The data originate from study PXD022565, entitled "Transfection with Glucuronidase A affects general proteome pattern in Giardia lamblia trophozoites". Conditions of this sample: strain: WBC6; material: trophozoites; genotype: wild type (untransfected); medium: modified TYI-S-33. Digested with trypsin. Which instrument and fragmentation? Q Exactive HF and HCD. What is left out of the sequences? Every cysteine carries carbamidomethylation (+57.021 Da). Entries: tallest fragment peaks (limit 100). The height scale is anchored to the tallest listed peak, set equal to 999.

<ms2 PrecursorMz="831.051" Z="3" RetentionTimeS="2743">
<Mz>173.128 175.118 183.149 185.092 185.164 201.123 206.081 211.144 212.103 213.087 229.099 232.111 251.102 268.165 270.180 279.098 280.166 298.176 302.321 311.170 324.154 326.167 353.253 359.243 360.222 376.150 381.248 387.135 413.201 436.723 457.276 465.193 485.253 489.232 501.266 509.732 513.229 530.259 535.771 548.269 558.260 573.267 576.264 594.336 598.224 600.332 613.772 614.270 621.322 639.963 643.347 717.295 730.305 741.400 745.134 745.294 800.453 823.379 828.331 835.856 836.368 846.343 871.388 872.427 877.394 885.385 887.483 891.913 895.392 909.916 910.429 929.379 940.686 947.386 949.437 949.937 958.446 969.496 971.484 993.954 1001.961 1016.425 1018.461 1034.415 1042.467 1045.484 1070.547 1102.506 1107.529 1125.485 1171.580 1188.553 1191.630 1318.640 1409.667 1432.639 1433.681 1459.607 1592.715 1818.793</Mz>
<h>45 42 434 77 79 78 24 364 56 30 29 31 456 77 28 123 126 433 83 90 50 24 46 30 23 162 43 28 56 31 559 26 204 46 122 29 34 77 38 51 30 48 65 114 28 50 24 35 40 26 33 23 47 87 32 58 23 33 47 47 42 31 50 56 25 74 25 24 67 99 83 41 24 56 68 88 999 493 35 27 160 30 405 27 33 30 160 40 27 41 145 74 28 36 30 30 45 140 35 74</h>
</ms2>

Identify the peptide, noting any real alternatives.
DYPLSPPECNFTTPMFHPNVK
Chance of being right: 0.99

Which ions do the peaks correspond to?
mz,ion
173.128,LS-28 internal
183.149,PL-28 internal
185.092,SP internal
201.123,LS internal
211.144,PL internal
212.103,PN internal
229.099,PM internal
251.102,a2
279.098,b2
280.166,PLS-18 internal
298.176,PLS internal
311.170,PNV internal
324.154,PPE internal
360.222,y3
376.150,b3
387.135,PEC internal
436.723,y7^2
457.276,y4
485.253,y8^2
489.232,b4
513.229,PMFH internal
535.771,y9^2
548.269,a5
558.260,b5-18
576.264,b5
594.336,y5
598.224,PPECN internal
621.322,PLSPPE internal
741.400,y6
745.294,PPECNF internal
909.916,y15^2
949.437,y16-18^2
949.937,y16-17^2
958.446,y16^2
969.496,y8
1001.961,y17^2
1070.547,y9
1171.580,y10
1188.553,y20^2
1318.640,y11
1592.715,y13